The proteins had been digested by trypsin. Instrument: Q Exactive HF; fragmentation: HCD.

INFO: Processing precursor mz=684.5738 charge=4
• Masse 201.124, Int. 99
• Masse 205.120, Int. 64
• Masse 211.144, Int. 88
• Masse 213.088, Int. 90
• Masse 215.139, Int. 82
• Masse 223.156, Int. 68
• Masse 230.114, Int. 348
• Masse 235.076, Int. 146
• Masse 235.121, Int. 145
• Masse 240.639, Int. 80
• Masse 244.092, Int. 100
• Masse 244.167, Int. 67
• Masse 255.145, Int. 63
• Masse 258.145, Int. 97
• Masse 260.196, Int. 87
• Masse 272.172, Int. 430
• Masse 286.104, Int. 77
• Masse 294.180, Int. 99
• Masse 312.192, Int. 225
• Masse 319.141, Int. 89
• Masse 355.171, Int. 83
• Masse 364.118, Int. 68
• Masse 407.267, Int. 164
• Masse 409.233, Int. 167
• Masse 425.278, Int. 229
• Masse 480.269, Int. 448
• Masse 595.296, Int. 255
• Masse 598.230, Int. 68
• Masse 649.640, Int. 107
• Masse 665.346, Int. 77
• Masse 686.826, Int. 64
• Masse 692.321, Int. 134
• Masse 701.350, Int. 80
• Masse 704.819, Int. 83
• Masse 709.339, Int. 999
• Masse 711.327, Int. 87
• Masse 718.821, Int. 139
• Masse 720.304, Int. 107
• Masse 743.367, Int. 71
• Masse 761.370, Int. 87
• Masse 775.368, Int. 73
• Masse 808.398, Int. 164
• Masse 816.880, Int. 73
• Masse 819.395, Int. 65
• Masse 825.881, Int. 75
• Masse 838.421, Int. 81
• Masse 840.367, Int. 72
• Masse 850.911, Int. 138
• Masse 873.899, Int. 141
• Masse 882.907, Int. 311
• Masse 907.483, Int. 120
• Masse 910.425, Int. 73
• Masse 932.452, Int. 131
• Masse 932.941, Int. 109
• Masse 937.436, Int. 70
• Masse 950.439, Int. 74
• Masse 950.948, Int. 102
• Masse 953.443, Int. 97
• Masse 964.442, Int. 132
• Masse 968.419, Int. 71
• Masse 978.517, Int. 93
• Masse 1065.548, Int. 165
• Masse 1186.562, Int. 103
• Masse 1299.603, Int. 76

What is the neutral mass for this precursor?
2734.266 Da, calculated as (m/z − 1.00728) × 4.

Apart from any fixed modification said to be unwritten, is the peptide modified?
Modified: yes (oxidation on M2 and oxidation on M10).

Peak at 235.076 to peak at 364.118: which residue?
Here the gap is 129.042, a match for glutamate (E) with its residue mass of 129.043.

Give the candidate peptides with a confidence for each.
- SM[Oxidation]EPHIEQIM[Oxidation]AHITNYVNDAHPR, probability 99%

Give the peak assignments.
ion	m/z
y2	272.172
y3	409.233
y3^2	205.120
y4	480.269
y4^2	240.639
y5	595.296
y6	709.339
y6^2	355.171
y7	808.398
y10	1186.562
b2	235.076
b3	364.118
b5	598.230
b7	840.367
b8	968.419
b12^2	718.821
b13^2	775.368
b14^2	825.881
b15^2	882.907
b16^2	964.442
y2-17	255.145
y6-17	692.321
b14-18^2	816.880
b15-18^2	873.899
internal IT	215.139
internal PH	235.121

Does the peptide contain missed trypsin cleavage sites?
No missed cleavages.

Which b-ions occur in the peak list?
b2, b3, b5, b7, b8, b12, b13, b14, b15 and b16.

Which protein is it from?
Importin N-terminal domain-containing protein (imb-3, Q9N5V3, Caenorhabditis elegans), residues 389 to 411.

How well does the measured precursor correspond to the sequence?
Against the calculated m/z of 684.5721, the error is +2.5 ppm.